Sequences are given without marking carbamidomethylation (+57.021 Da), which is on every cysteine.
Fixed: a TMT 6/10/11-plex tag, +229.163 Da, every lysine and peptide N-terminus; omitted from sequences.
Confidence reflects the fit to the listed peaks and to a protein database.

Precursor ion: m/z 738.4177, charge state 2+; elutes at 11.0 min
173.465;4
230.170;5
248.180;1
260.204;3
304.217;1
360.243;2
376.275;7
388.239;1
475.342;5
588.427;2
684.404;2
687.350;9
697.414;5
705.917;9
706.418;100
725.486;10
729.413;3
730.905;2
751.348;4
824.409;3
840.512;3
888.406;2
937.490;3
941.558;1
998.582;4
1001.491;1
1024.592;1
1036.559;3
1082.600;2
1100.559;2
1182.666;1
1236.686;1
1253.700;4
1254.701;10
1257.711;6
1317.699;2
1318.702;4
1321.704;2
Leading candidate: GTM(+15.99)TDHLVK (0.99)
Mass error: -0.7 ppm | Matched intensity: 73% | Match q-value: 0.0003 | Order taken from the database: G1-T2
Identified fragments:
tag ion	230.170
a2	360.243
y1	376.275
b2	388.239
y2	475.342
y3	588.427
b5-CH4SO	687.350
p-CH4SO++	706.418
y4	725.486
p-H2O++	729.413
b5	751.348
b6-CH4SO	824.409
y5	840.512
b6	888.406
b7-CH4SO	937.490
y6	941.558
b7	1001.491
y7-CH4SO	1024.592
b8-CH4SO	1036.559
b8	1100.559

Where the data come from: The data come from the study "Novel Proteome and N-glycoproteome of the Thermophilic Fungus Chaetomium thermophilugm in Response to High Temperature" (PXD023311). The sample is from Thermochaetoides thermophila. Digestion protease: trypsin. Instrument and fragmentation method: Q Exactive Plus, HCD.